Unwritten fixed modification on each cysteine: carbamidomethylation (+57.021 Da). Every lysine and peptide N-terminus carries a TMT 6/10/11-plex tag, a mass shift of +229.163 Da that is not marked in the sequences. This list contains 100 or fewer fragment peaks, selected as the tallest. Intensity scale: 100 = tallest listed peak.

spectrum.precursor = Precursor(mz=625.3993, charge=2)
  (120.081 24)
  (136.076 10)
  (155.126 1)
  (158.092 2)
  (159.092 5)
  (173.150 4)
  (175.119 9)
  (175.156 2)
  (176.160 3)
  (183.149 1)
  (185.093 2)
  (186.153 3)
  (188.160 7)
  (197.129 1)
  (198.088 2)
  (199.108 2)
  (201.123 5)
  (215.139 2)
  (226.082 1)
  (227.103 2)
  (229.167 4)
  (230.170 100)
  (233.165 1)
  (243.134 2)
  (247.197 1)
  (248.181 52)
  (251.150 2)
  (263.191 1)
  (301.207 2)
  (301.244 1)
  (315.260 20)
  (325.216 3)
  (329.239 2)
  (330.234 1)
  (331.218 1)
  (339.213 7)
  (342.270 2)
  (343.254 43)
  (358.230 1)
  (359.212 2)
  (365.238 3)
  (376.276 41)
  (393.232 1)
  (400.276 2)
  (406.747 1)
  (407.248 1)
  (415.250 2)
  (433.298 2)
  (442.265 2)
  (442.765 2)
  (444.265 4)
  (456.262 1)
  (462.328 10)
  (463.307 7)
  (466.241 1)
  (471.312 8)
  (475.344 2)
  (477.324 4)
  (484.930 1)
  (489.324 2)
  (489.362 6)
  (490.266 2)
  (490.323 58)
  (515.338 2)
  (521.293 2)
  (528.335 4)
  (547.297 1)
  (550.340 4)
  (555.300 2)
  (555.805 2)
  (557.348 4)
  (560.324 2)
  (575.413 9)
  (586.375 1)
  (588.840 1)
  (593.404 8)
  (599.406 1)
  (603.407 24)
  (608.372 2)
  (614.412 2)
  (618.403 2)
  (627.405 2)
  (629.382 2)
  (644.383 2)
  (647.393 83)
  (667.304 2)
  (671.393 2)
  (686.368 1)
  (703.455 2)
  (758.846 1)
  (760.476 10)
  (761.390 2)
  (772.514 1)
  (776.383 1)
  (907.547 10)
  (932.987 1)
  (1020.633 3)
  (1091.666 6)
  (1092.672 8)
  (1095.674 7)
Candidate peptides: {"LFIPSSK": "75%", "IFIPSSK": "20%"}
The sequence fits with Ile and with Leu.
Ions assigned (top candidate): whole tag 230.170, y_4 647.393, b_2 490.323, b_1 343.254, y_1 376.276, immonium F 120.081, b_3 603.407, a_1 315.260, y_5 760.476, a_2 462.328, y_6 907.547, a_3 575.413, y_2 463.307, y_3 550.340, internal-PS 185.093, y_4-H2O 629.382

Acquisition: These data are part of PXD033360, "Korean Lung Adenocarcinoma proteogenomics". Sample from Homo sapiens. Recorded for this sample: material: lung tissue; clinical group: never-smoker lung adenocarcinoma without EGFR or ALK alteration; extract: tryptic peptides, high-pH reversed-phase fraction, global proteome; fraction: 8. Digestion of the proteins employed trypsin. Peptides were fragmented with HCD and the spectra were recorded on Q Exactive.